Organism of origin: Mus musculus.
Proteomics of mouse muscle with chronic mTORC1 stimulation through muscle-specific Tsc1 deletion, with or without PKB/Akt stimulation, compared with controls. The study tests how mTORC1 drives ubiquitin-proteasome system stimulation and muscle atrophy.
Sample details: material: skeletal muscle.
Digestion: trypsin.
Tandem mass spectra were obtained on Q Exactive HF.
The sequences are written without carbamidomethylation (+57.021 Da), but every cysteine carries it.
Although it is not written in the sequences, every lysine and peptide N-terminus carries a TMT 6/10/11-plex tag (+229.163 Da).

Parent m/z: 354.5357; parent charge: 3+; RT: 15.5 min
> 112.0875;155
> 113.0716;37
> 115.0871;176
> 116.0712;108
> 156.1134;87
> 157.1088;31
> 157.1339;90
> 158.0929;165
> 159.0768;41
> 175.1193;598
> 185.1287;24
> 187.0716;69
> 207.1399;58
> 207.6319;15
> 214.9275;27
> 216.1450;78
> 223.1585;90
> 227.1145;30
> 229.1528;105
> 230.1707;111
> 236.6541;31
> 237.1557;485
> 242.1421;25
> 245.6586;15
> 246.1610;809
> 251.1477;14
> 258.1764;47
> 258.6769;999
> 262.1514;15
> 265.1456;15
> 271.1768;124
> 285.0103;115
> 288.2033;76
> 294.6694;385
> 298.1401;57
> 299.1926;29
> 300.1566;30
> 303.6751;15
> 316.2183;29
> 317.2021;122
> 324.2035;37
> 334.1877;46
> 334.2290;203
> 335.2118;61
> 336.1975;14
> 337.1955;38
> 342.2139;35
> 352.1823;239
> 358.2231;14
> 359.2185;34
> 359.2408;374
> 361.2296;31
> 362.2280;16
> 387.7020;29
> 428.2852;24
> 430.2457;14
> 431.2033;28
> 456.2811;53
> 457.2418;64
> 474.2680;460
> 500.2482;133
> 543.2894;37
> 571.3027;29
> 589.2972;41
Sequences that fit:
1) SRN[+0.9840]DAIR (tentative)
2) SRN[+0.9840]DALR (tentative)
These differ only by I and L, which have the same mass.
What each peak is under the best match:
y1	175.1193
b2 2+	237.1557
y4	474.2680
b3 2+	294.6694
y3	359.2408
b4 2+	352.1823
y1-NH3	158.0929
imm(R-NH3)	112.0875
y2-NH3	271.1768
b1	317.2021
tag ion	230.1707
int(AI-CO)	157.1339
y2	288.2033
int(DA)	187.0716
y4-NH3	457.2418
b2-NH3	456.2811
int(DA-CO)	159.0768
y5	589.2972
y3-NH3	342.2139
y1-H2O	157.1088
int(DAI)	300.1566
b3-NH3	571.3027
b5 2+	387.7020
int(AI)	185.1287